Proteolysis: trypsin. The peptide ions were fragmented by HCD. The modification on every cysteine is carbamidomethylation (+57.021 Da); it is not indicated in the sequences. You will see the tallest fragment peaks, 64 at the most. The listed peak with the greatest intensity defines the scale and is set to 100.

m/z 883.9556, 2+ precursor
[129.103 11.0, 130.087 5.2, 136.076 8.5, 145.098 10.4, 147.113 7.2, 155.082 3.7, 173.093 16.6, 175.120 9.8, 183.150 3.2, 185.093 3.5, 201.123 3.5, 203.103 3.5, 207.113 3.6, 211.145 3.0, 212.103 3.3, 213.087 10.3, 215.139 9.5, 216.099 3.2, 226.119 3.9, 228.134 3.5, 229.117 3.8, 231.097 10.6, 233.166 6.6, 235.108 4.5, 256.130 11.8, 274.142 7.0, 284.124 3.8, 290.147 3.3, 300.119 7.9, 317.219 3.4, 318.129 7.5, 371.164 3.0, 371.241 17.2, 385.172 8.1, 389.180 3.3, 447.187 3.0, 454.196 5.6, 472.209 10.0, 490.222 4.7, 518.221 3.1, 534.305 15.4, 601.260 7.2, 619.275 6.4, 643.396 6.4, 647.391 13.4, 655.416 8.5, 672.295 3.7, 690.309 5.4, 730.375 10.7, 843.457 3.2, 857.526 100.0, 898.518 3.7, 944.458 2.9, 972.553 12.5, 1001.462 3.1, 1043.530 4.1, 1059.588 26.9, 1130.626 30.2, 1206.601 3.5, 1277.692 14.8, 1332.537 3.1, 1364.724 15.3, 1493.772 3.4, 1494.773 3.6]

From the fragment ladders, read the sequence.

A precursor at m/z 883.9556 with charge 2+ means a neutral mass of 1765.897 Da.

Here is the y series, read from the C-terminus and starting from water plus a proton (19.018):
y2 215.139: +196.121 = a gap (could be P + V, in either order)
y3 371.241: +156.102 = R
y4 534.305: +163.064 = Y
y5 647.391: +113.086 = L/I
y7 857.526: +210.135 = a gap (could be L/I + P, in either order)
y8 972.553: +115.027 = D
y9 1059.588: +87.035 = S
y10 1130.626: +71.038 = A
y11 1277.692: +147.066 = F
y12 1364.724: +87.032 = S
y13 1493.772: +129.048 = E
MH+ exceeds the last y ion by 273.13, corresponding to a gap (could be C(+57.02) + L/I, in either order)

The b series goes from the N-terminus, and its starting value is a proton (1.007):
b2 173.093: +172.086 = a gap (could be A + T, in either order)
b3 274.142: +101.049 = T

These singly charged ions give only part of the sequence: [172.086]TESFASD[210.135]LYR[196.121]. L is written for L/I.

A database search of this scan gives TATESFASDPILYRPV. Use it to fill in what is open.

172.086: TA, 172.085 by calculation
210.135: PI, 210.137 by calculation
196.121: PV, 196.121 by calculation
Its calculated mass is 1765.889 Da, and the precursor gives 1765.897.

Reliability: 99%
Ion assignments: [(136.076, "Imm-Y"), (145.098, "a2"), (155.082, "b2-H2O"), (173.093, "b2"), (183.150, "PI-CO internal"), (185.093, "DP-CO internal"), (203.103, "TE-CO internal"), (207.113, "SF-CO internal"), (211.145, "PI internal"), (213.087, "DP internal"), (215.139, "y2"), (231.097, "TE internal"), (235.108, "SF internal"), (256.130, "b3-H2O"), (274.142, "b3"), (300.119, "SDP internal"), (318.129, "TES internal"), (371.241, "y3"), (385.172, "b4-H2O"), (472.209, "b5-H2O"), (534.305, "y4"), (619.275, "b6-H2O"), (643.396, "PILYR internal"), (647.391, "y5"), (690.309, "b7-H2O"), (857.526, "y7"), (972.553, "y8"), (1059.588, "y9"), (1130.626, "y10"), (1277.692, "y11"), (1364.724, "y12"), (1493.772, "y13"), (1494.773, "y13 M+1")]